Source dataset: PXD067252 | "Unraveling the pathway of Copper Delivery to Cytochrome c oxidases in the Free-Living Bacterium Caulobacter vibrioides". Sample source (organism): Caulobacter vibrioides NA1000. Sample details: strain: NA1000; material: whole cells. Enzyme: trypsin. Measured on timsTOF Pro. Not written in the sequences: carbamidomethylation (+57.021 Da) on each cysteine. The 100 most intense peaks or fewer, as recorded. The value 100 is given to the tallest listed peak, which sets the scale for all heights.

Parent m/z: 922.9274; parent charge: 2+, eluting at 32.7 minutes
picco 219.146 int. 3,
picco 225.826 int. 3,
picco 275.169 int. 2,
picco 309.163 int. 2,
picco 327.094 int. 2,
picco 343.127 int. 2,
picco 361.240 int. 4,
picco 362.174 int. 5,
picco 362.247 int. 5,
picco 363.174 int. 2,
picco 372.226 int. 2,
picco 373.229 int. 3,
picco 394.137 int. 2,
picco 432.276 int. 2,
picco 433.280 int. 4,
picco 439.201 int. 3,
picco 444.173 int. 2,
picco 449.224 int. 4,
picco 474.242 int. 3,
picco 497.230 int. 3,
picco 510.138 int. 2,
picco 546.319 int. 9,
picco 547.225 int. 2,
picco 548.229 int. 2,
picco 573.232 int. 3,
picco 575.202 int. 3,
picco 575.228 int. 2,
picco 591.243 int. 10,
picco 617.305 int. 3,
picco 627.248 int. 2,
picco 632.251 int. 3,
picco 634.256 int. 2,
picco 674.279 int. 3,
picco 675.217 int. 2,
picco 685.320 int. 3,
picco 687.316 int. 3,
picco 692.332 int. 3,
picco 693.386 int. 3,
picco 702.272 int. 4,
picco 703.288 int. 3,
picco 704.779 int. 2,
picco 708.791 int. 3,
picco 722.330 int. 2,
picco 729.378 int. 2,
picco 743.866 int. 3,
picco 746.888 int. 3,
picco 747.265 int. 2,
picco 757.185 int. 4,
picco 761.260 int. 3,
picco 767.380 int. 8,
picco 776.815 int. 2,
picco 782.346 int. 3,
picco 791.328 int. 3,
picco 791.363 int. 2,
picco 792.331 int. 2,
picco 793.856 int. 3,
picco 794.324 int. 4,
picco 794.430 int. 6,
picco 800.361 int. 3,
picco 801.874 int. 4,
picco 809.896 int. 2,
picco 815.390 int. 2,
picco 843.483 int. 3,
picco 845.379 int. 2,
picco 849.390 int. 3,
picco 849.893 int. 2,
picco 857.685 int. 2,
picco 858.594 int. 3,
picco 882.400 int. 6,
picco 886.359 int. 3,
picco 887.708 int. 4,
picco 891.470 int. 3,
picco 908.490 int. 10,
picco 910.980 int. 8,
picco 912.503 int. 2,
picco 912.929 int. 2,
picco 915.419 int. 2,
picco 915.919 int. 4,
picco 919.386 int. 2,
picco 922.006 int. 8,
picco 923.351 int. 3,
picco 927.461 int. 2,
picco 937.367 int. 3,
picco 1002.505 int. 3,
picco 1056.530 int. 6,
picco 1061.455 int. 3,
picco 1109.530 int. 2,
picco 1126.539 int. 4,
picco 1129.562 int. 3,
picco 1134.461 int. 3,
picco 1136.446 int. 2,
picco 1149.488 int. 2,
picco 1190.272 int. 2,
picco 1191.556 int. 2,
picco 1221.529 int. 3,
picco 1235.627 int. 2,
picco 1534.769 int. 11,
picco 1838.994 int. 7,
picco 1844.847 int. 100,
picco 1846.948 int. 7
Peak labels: a2 = 219.146 | y3 = 361.240 | b3 = 362.174 | b3 isotope = 363.174 | y4 = 432.276 | y5 = 546.319 | b5-H2O = 573.232 | b5 = 591.243 | y12 2+ = 685.320 | y6 = 693.386 | b6-NH3 = 702.272 | y14-NH3 2+ = 791.328 | y7 = 794.430 | y15 2+ = 849.390 | y15 2+ isotope = 849.893 | y8-NH3 = 891.470 | y8 = 908.490 | b8 = 937.367 | y10-NH3 = 1109.530 | y10 = 1126.539 | b10-H2O = 1134.461
Proposed peptides:
1) FVDNDQAM[Oxidation]NTFNATLK, probability 0.98
Molecular formula: C79H121N21O28S
Error: -0.4 ppm
Source protein: Polysaccharide deacetylase cpaM (cpaM, A0A0H3CCI5)
Location: 288-303
Protein's organism: Caulobacter vibrioides
Order not shown by the fragments: V2-D3, A7-M8, T14-K16